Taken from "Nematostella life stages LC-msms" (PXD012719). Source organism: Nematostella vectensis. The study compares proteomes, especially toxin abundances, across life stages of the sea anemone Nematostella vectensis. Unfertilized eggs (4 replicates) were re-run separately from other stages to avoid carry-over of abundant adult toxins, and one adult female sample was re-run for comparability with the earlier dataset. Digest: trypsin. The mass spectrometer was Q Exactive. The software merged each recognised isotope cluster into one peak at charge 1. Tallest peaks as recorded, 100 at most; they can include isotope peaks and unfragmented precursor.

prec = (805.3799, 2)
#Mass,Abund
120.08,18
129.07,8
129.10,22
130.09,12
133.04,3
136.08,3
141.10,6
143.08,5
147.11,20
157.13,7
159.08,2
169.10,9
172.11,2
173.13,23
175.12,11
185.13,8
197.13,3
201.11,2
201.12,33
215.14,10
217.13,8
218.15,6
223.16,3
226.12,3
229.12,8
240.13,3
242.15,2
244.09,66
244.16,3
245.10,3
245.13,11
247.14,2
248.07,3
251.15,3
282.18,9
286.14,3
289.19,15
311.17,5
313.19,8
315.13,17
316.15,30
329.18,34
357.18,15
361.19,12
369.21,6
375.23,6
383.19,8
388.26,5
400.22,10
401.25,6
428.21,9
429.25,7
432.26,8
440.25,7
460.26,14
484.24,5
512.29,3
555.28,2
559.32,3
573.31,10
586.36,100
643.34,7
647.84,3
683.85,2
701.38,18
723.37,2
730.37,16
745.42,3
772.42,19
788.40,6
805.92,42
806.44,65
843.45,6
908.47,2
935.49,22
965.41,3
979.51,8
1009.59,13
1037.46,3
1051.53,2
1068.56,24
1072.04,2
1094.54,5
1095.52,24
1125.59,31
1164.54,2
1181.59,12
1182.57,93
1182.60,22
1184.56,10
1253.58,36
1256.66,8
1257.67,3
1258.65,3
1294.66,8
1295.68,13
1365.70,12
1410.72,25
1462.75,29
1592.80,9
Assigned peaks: 129.07 -> b2, 129.10 -> y1-H2O, 130.09 -> y1-NH3, 133.04 -> Imm-C(cam), 136.08 -> Imm-Y, 147.11 -> y1, 201.12 -> y2-NH3, 218.15 -> y2, 244.09 -> b3, 245.10 -> b3 isotope, 286.14 -> internal-GDI, 289.19 -> y3, 329.18 -> a4, 357.18 -> b4, 369.21 -> internal-PSLA, 400.22 -> a5, 428.21 -> b5, 440.25 -> internal-PSLAA, 586.36 -> y6, 701.38 -> y7, 772.42 -> y8, 935.49 -> y9, 1095.52 -> y10, 1164.54 -> y11-H2O, 1253.58 -> y12
Top candidate: AGDIASC(cam)YADPSLAAK - very strong
Modifications: carbamidomethylation on C7 | Calculated mass: 1608.7454 Da | Cleavages seen: 12 of 15 | Order not fixed by the main ion series: A1-G2, P11-L13